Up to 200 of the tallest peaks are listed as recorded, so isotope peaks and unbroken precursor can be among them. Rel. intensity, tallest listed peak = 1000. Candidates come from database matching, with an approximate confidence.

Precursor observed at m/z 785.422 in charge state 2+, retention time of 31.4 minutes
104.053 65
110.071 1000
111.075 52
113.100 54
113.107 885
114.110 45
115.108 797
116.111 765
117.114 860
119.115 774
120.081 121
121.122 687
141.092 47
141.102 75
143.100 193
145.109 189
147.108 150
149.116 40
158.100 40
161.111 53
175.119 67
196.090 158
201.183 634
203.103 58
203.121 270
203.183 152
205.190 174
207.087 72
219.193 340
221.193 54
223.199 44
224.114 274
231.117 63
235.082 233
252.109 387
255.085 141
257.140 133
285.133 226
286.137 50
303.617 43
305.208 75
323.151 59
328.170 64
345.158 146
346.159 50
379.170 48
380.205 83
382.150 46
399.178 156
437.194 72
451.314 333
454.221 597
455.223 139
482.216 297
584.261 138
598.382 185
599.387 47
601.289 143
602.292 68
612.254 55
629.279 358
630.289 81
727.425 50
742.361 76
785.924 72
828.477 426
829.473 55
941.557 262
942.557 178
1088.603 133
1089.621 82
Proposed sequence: MVNHFITEFK[+304.2054]
ID confidence: confident, 99%
PTMs: an iTRAQ 8-plex tag on K10
Elemental formula: C66[13C]7H112N17[15N]O18S
Theoretical neutral mass: 1568.8328 Da
Matched intensity: 67%
Cleavages seen: 8 of 9
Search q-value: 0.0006
Neutral mass: 1568.829 Da
Order not fixed by the main ion series: M1-V2
Matched peaks:
m/z 104.05: immonium M
m/z 110.07: immonium H
m/z 111.08: immonium H isotope
m/z 113.11: reporter ion
m/z 114.11: reporter ion
m/z 115.11: reporter ion
m/z 116.11: reporter ion
m/z 117.11: reporter ion
m/z 119.12: reporter ion
m/z 121.12: reporter ion
m/z 203.12: a2
m/z 231.12: b2
m/z 345.16: b3
m/z 346.16: b3 isotope
m/z 399.18: int(NHF)
m/z 451.31: y1
m/z 454.22: a4
m/z 455.22: a4 isotope
m/z 482.22: b4
m/z 598.38: y2
m/z 599.39: y2 isotope
m/z 601.29: a5
m/z 602.29: a5 isotope
m/z 612.25: b5-NH3
m/z 629.28: b5
m/z 630.29: b5 isotope
m/z 727.43: y3
m/z 742.36: b6
m/z 828.48: y4
m/z 829.47: y4 isotope
m/z 941.56: y5
m/z 942.56: y5 isotope
m/z 1088.60: y6

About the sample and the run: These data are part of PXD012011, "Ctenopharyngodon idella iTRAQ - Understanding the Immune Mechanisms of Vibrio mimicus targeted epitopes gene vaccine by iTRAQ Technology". Sample species: Ctenopharyngodon idella. Protein cleavage by trypsin. Acquisition instrument: Q Exactive.